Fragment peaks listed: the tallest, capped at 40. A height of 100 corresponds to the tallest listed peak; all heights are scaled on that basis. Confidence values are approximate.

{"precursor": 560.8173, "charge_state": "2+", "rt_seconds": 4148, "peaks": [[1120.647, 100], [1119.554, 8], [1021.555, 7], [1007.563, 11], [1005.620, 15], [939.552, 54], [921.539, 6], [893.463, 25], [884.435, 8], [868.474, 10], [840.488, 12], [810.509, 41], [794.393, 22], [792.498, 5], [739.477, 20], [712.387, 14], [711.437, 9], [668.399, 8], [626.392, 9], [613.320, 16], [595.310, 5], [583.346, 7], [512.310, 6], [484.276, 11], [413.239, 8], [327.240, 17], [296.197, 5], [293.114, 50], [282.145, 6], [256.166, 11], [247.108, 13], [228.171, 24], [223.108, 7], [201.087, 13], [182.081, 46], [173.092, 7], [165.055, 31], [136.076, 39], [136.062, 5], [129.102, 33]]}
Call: VKVPTTLAEY (99%)
Chemical formula: C52H85N11O16 | Theoretical neutral mass: 1119.6176 Da | Cleavages seen: 7 of 9 | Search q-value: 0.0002
Assigned peaks: 182.081 [y1], 794.393 [y7], 893.463 [y8], 1021.555 [y9], 228.171 [b2], 327.240 [b3], 626.392 [b6], 739.477 [b7], 810.509 [b8], 939.552 [b9], 293.114 [y2-H2O], 792.498 [b8-H2O], 921.539 [b9-H2O], 173.092 [AE-CO internal], 201.087 [AE internal], 413.239 [PTTL internal], 484.276 [PTTLA internal], 613.320 [PTTLAE internal], 136.076 [Imm-Y]

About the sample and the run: Sample source (organism): Homo sapiens. Conditions of this sample: material: primary tumor tissue (colon); clinical group: colorectal adenocarcinoma; extract: HLA class I peptides (W6/32 immunoprecipitation). Undigested sample; no protease applied. Instrument of acquisition: Orbitrap Ascend.